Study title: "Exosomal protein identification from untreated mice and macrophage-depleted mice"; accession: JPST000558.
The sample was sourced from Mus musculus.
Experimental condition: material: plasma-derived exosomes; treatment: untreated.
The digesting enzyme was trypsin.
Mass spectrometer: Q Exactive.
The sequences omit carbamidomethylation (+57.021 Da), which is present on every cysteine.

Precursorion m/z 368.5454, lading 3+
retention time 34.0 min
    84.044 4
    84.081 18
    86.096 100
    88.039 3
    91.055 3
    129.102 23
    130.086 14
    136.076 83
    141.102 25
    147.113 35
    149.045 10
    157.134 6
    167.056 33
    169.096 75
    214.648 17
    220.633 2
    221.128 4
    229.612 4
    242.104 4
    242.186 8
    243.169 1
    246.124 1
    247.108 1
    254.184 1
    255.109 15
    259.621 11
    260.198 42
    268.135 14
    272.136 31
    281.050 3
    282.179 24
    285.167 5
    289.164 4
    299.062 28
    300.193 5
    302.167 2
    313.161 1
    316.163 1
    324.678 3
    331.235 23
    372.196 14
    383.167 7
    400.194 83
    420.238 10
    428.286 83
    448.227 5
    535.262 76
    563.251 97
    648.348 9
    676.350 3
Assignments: 147.113: y1 +K, 260.198: y2 +L, 331.235: y3 +A, 428.286: y4 +P, 214.648: y4^2+, 272.136: b2 +DR, 400.194: b3 +Q, 563.251: b4 +Y, 676.350: b5 +L, 129.102: y1-H2O, 130.086: y1-NH3, 242.186: y2-H2O, 243.169: y2-NH3, 255.109: b2-NH3, 383.167: b3-NH3, 88.039: a1, 372.196: a3, 535.262: a4, 648.348: a5, 141.102: int PA-CO, 169.096: int PA, 282.179: int LPA, 285.167: int RQ, 84.044: imm. Q-NH3, 84.081: imm. K-NH3, 86.096: imm. L/I, 136.076: imm. Y
Sequence: DRQYLPALK
Conf.: 99%
PTMs: none; Monoisotopic mass: 1102.6135 Da; Backbone bonds with an ion: 7 of 8; Measured neutral mass: 1102.614 Da; Order not fixed by the main ion series: D1-R2